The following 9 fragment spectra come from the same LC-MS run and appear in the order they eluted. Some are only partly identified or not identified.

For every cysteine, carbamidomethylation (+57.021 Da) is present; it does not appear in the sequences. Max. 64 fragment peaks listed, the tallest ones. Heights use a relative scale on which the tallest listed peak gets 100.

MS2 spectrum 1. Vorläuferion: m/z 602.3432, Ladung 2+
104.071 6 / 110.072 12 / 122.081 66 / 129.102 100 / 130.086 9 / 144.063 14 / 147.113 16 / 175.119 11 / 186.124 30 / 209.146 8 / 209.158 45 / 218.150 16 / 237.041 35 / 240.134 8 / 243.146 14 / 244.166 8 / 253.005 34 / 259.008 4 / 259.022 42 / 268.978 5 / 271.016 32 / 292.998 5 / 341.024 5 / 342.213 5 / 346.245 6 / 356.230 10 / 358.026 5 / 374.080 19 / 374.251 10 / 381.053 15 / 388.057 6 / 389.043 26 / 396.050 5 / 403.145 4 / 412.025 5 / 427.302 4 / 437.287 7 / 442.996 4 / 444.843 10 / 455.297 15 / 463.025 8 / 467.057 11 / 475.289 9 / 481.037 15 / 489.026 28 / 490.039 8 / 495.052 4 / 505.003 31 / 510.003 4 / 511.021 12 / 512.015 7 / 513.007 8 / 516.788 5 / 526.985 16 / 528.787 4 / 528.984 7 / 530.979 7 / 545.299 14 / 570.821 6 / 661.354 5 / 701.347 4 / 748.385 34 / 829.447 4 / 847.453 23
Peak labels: y1 +K = 147.113; y2 +A = 218.150; y3 +K = 346.245; y4 +E = 475.289; y6 +AD = 661.354; y7 +S = 748.385; y8 +V = 847.453; y10²⁺ +GK = 516.788; y11²⁺ +G = 545.299; b4 = 356.230; b5 +V = 455.297; b11²⁺ = 528.787; y1-H2O = 129.102; y1-NH3 = 130.086; y8-H2O = 829.447; b5-H2O = 437.287; a5 = 427.302
Best candidate: LGGKVSADEKAK isolated at M+1
Estimated confidence: confident
Formula: C51H91N15O18
Share of listed intensity explained: 29%
Precursor neutral mass: 1202.672 Da (M+1 peak)

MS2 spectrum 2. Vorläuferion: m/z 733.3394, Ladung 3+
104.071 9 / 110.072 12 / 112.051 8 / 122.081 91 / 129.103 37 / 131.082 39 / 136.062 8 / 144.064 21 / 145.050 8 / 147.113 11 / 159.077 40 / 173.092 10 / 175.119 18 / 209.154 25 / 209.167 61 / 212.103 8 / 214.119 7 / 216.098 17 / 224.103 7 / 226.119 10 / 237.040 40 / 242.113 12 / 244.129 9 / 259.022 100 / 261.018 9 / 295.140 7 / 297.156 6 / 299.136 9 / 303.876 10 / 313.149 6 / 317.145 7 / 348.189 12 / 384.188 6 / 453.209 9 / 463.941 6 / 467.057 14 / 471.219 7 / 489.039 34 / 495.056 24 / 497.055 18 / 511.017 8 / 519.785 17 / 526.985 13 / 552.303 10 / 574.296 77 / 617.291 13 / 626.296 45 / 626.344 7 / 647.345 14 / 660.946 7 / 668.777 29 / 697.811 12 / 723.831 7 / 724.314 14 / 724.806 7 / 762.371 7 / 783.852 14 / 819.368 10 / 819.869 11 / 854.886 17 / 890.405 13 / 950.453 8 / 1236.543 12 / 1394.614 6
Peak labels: y1 +K = 147.113; y3 +NS = 348.189; y6 +GNK = 647.345; y7 +D = 762.371; y9 +ST = 950.453; y12 +GND = 1236.543; y14 +GT = 1394.614; y14²⁺ = 697.811; y16²⁺ +TA = 783.852; y17²⁺ +A = 819.368; y18²⁺ +A = 854.886; y19²⁺ +A = 890.405; b2 +SA = 159.077; b3 +G = 216.098; b4 +T = 317.145; y1-H2O = 129.103; y15-H2O²⁺ = 724.314; y15-NH3²⁺ = 724.806; b4-H2O = 299.136; b6-H2O = 471.219; a2 = 131.082; int(AAA) = 214.119; int(TAA-H2O) = 226.119; int(TAA) = 244.129; y17²⁺+i = 819.869
Best candidate: SAGTTAAATAGTGNDSTDGNKNSK isolated at M+1
Estimated confidence: confident
Formula: C84H141N29O40
Share of listed intensity explained: 30%
Precursor neutral mass: 2196.996 Da (M+1 peak)

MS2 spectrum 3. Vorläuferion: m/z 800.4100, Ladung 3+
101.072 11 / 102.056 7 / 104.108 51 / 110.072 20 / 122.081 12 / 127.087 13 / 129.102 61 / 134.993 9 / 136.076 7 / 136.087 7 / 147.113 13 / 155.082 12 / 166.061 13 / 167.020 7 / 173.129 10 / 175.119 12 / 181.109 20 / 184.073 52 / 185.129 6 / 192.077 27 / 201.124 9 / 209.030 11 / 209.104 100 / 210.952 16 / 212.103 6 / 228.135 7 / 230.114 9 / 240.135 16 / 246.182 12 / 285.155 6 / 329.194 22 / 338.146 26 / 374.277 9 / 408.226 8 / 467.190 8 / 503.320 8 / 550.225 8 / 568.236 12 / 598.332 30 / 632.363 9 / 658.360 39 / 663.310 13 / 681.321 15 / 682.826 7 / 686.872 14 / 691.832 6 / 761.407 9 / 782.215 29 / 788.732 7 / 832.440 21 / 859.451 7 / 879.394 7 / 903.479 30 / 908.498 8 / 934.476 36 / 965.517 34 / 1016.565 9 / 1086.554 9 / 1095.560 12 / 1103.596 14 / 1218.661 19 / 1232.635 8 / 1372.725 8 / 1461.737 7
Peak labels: y1 +K = 147.113; y2 +V = 246.182; y3 +K = 374.277; y4 +E = 503.320; y5 +E = 632.363; y6 +E = 761.407; y7 +A = 832.440; y8 +A = 903.479; y9 +L = 1016.565; y10 +S = 1103.596; y11 +E = 1232.635; y13 +TQ = 1461.737; y15²⁺ +KQ = 859.451; y19²⁺ = 1095.560; b2 +AH = 209.104; b3 +E = 338.146; b4 +E = 467.190; b5 +T = 568.236; b6 +I = 681.321; b12²⁺ = 691.832; y1-H2O = 129.102; b5-H2O = 550.225; b6-H2O = 663.310; b12-H2O²⁺ = 682.826; a2 = 181.109; imm Q = 101.072; imm E = 102.056; imm H = 110.072
Best candidate: AHEETIKQTQESLAAEEEKVK isolated at M+1
Estimated confidence: confident
Formula: C101H168N28O39
Share of listed intensity explained: 45%
Precursor neutral mass: 2398.208 Da (M+1 peak)

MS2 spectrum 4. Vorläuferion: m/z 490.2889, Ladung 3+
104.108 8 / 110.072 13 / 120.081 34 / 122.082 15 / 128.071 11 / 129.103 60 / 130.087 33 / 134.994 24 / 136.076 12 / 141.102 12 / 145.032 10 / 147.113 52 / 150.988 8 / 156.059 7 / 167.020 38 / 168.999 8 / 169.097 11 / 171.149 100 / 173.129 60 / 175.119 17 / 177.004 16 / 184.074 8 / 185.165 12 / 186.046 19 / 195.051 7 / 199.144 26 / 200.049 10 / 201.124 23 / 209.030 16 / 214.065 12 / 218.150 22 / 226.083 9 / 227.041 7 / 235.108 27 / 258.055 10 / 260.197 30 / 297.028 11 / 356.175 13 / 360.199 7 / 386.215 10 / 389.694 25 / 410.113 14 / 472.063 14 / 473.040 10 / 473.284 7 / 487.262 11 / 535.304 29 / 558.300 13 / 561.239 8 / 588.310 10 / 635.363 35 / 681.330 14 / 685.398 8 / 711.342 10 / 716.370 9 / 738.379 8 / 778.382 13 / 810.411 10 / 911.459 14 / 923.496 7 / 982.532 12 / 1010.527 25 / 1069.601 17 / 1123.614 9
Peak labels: y1 +K = 147.113; y2 +L = 260.197; y9 = 1069.601; y9²⁺ = 535.304; y11²⁺ +SL = 635.363; b2 +VV = 199.144; y1-H2O = 129.103; y1-NH3 = 130.087; a2 = 171.149; int(PERQEA) = 711.342
Best candidate: VVSLPERQEAVLK isolated at M+1
Estimated confidence: leaning
Precursor neutral mass: 1467.845 Da (M+1 peak)

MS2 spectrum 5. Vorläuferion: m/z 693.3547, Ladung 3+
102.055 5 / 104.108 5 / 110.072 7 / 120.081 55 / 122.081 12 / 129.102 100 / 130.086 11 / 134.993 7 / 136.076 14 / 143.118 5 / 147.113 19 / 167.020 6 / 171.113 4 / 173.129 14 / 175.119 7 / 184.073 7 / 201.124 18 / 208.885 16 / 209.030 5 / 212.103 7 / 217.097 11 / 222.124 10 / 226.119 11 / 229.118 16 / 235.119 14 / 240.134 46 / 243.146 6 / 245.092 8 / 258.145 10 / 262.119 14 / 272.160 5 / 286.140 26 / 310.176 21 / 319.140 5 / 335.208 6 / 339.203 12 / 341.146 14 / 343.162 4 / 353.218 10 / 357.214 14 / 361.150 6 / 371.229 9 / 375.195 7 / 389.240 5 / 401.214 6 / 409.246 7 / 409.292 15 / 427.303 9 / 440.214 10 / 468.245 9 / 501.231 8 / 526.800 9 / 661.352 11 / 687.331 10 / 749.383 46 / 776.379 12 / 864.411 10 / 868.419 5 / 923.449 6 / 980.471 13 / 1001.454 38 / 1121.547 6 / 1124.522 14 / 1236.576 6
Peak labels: y1 +K = 147.113; y2 +Y = 310.176; y3 +V = 409.246; y6 +PNE = 749.383; y6²⁺ = 375.195; y7 +D = 864.411; y10 +GSL = 1121.547; y11 +D = 1236.576; b2 +EK = 258.145; b3 +L = 371.229; y1-H2O = 129.102; y1-NH3 = 130.086; b2-H2O = 240.134; b3-H2O = 353.218; b4-H2O = 468.245; b4-NH3²⁺ = 235.119; a1 = 102.055; int(PNE) = 341.146; int(DIN) = 343.162; int(KLD) = 357.214; int(LDPN) = 440.214; imm Y = 136.076
Best candidate: EKLDINKDGSLDPNEVYK isolated at M+1
Estimated confidence: confident
Formula: C90H145N23O33
Share of listed intensity explained: 45%
Precursor neutral mass: 2077.042 Da (M+1 peak)

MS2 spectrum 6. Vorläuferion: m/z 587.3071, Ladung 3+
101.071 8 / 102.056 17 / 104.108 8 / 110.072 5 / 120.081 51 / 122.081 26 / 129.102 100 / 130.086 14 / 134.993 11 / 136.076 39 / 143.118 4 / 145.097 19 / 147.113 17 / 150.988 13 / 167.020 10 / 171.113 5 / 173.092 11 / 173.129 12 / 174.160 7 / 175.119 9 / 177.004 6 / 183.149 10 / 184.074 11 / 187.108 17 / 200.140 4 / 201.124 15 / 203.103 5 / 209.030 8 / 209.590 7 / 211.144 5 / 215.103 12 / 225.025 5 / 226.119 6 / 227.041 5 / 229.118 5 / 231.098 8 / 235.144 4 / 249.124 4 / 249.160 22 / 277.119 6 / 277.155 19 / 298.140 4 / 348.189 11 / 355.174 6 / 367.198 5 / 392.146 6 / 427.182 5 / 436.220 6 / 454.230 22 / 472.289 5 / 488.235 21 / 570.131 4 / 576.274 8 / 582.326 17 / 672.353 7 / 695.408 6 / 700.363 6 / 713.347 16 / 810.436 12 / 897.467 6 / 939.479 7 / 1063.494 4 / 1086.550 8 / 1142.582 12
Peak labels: y1 +K = 147.113; y3 +GY = 367.198; y4 +S = 454.230; y5 +K = 582.326; y6 +I = 695.408; y7 +D = 810.436; y8 +E = 939.479; y9 +F = 1086.550; b6 = 672.353; b9 +FED = 1063.494; y1-H2O = 129.102; y1-NH3 = 130.086; y4-H2O = 436.220; b2-NH3 = 211.144; int(FED) = 392.146; imm E = 102.056; imm F = 120.081; imm Y = 136.076
Best candidate: KVDVTEFEDIKSGYK isolated at M+2
Estimated confidence: confident
Formula: C79H124N18O27
Share of listed intensity explained: 44%
Precursor neutral mass: 1758.899 Da (M+2 peak)

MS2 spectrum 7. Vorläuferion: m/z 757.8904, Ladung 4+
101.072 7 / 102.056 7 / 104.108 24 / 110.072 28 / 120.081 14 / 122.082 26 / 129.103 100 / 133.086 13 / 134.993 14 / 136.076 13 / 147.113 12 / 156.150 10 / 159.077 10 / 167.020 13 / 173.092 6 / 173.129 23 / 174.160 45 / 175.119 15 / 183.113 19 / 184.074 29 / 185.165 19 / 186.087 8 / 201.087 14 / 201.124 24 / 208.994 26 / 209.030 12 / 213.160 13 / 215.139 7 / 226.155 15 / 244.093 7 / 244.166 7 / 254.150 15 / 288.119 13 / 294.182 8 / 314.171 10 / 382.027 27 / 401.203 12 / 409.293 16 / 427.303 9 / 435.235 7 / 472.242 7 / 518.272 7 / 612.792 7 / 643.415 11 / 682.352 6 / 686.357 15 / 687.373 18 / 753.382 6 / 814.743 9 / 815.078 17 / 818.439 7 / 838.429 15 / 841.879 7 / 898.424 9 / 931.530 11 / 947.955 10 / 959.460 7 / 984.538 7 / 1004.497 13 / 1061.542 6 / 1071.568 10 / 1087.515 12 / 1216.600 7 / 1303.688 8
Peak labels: y1 +K = 147.113; y2 +F = 294.182; y4 +SH = 518.272; y9 = 959.460; y11 +GA = 1087.515; y12²⁺ +H = 612.792; y17²⁺ = 841.879; y18²⁺ +I = 898.424; y19²⁺ +V = 947.955; y20²⁺ +L = 1004.497; y22³⁺ +HL = 753.382; y24³⁺ +PS = 814.743; y25³⁺ +A = 838.429; b2 +LS = 201.124; b4 +AE = 401.203; y1-H2O = 129.103; b2-H2O = 183.113; b3-H2O = 254.150; a2 = 173.129; a3 = 244.166; int(GAG) = 186.087; int(SAE) = 288.119; int(AEL) = 314.171; int(PSHL) = 435.235; imm E = 102.056; imm H = 110.072; imm F = 120.081; y24³⁺+i = 815.078
Best candidate: LSAELAPSHLLVINESAGHGAGPTGESHFK isolated at M+2
Estimated confidence: confident
Formula: C133H208N38O43
Share of listed intensity explained: 46%
Precursor neutral mass: 3027.532 Da (M+2 peak)

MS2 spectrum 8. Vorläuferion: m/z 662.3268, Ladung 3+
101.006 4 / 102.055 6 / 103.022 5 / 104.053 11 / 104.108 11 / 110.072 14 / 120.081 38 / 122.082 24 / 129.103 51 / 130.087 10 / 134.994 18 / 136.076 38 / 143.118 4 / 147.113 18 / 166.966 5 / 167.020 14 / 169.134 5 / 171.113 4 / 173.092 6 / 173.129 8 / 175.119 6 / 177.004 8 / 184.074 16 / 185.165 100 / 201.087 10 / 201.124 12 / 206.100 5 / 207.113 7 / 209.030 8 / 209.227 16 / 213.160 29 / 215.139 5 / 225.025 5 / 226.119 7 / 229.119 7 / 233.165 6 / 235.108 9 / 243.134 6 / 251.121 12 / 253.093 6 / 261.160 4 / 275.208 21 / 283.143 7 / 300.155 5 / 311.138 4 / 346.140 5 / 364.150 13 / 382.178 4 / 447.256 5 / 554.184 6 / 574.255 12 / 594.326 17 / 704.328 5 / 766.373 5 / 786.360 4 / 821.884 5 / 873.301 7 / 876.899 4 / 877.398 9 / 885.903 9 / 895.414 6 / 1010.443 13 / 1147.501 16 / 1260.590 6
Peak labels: y1 +K = 147.113; y2 +K = 275.208; y4 +GD = 447.256; y5 +F = 594.326; y7 +GD = 766.373; y8 +E = 895.414; y9 +D = 1010.443; y10 +H = 1147.501; y10²⁺ = 574.255; y11 +L = 1260.590; y12²⁺ +F = 704.328; y15²⁺ +EAY = 885.903; b2 +LV = 213.160; y1-H2O = 129.103; y1-NH3 = 130.087; y8-H2O = 877.398; y15-H2O²⁺ = 876.899; a2 = 185.165; int(EA-CO) = 173.092; int(EA) = 201.087; int(VE-CO) = 201.124; int(AY-CO) = 207.113; int(VE) = 229.119; int(FL-CO) = 233.165; int(AY) = 235.108; int(HD) = 253.093; int(FL) = 261.160; int(YF-CO) = 283.143; int(VEA) = 300.155; int(YF) = 311.138; int(EAY-H2O) = 346.140; int(EAY) = 364.150; int(AYF) = 382.178; imm E = 102.055; imm H = 110.072; imm F = 120.081; imm Y = 136.076
Best candidate: LVEAYFLHDEGDFGDKK isolated at M+2
Estimated confidence: confident
Formula: C91H131N21O29
Share of listed intensity explained: 70%
Precursor neutral mass: 1983.959 Da (M+2 peak)

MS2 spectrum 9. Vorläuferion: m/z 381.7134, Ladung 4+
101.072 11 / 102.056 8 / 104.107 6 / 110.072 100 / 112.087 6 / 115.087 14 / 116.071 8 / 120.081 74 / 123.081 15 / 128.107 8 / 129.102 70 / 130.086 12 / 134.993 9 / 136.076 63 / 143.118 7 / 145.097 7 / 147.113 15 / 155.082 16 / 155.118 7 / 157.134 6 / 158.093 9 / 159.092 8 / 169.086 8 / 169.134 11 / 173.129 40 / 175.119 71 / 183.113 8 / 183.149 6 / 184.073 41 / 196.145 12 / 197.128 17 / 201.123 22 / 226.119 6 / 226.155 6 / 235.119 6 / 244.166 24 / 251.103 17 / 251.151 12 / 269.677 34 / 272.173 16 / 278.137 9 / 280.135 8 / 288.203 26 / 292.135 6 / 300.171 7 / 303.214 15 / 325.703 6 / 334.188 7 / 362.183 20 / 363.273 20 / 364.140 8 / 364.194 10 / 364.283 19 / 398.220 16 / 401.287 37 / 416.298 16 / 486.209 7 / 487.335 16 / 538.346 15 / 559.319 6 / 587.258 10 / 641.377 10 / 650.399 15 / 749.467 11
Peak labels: y1 +K = 147.113; y2 +P = 244.166; y5 +FLH = 641.377; b6 = 587.258; y1-H2O = 129.102; y1-NH3 = 130.086; y2-H2O = 226.155; y3-NH3 = 364.194; int(FLH) = 398.220; imm H = 110.072; imm F = 120.081; imm Y = 136.076
Best candidate: TGAHGYPVVFLHPK isolated at M+1
Estimated confidence: tentative
Precursor neutral mass: 1522.824 Da (M+1 peak)

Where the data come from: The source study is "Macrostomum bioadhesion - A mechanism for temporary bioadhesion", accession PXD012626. Sample organism: Macrostomum lignano. The sample: strain: DV1. Enzyme used for proteolysis: trypsin. Spectra were acquired by HCD fragmentation; the instrument was Q Exactive.